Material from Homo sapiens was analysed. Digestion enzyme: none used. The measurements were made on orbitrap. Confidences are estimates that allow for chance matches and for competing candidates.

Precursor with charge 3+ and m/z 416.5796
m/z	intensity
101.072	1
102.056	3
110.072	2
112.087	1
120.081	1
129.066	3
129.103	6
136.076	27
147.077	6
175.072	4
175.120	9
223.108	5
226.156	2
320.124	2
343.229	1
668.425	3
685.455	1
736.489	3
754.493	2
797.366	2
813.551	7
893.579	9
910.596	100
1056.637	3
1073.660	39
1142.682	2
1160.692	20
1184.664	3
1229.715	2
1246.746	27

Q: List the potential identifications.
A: SSYPKQILRR, near certain, 99%

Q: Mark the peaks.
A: y7 = 910.596 | y8 = 1073.660 | Y immonium = 136.076 | y9 = 1160.692 | y7-NH3 = 893.579 | y1 = 175.120 | y6 = 813.551 | a2 = 147.077 | b2 = 175.072 | y8-NH3 = 1056.637 | internal PKQILR = 736.489 | y5-NH3 = 668.425 | y9-H2O = 1142.682 | internal PK = 226.156 | b3-H2O = 320.124 | R-NH3 immonium = 112.087 | y5^2+ = 343.229 | Q immonium = 101.072 | y5 = 685.455

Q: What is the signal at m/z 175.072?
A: The identity of the m/z 175.072 peak is b2: the first 2 residues (SS), charge 1+.

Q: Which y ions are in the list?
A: y1, y5, y6, y7, y8 and y9.

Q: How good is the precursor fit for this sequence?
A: Calculated m/z: 416.5788; error: +1.9 ppm.